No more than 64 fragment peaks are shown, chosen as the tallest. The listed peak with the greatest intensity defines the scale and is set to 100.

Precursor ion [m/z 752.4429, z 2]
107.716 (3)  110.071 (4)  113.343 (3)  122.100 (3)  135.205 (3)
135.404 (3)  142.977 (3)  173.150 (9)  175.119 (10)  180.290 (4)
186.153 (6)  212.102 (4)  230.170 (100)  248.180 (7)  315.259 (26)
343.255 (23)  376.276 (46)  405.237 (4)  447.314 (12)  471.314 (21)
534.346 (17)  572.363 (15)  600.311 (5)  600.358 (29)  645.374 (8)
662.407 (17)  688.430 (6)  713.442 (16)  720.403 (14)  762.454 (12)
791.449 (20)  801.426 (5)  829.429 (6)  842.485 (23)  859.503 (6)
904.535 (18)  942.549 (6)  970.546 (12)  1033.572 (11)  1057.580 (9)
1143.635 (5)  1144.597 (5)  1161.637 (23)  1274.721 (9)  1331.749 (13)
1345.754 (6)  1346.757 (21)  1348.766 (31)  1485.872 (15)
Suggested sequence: [TMT6plex]-IQELEQSAK[TMT6plex] (very strong, 99%)
PTMs: a TMT 6/10/11-plex tag on the N-terminus and a TMT 6/10/11-plex tag on K9 | Calculated mass: 1502.8710 Da | Error: +0.2 ppm | Bonds covered: 8 of 8 | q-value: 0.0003 | Observed mass: 1502.871 Da | Order taken from the database: none
Fragment annotation: 230.17 = cleaved tag | 315.26 = a_1 | 343.26 = b_1 | 376.28 = y_1 | 447.31 = y_2 | 471.31 = b_2 | 534.35 = y_3 | 572.36 = a_3 | 600.36 = b_3 | 645.37 = y_4-17 | 662.41 = y_4 | 713.44 = b_4 | 791.45 = y_5 | 842.49 = b_5 | 904.54 = y_6 | 942.55 = a_6 | 970.55 = b_6 | 1033.57 = y_7 | 1057.58 = b_7 | 1143.64 = y_8-18 | 1161.64 = y_8

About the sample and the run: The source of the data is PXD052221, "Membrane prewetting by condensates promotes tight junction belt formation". Species sampled: Canis lupus familiaris. Recorded for this sample: strain: MDCK-II. The protease used was trypsin. Spectrometer: Orbitrap Fusion Lumos.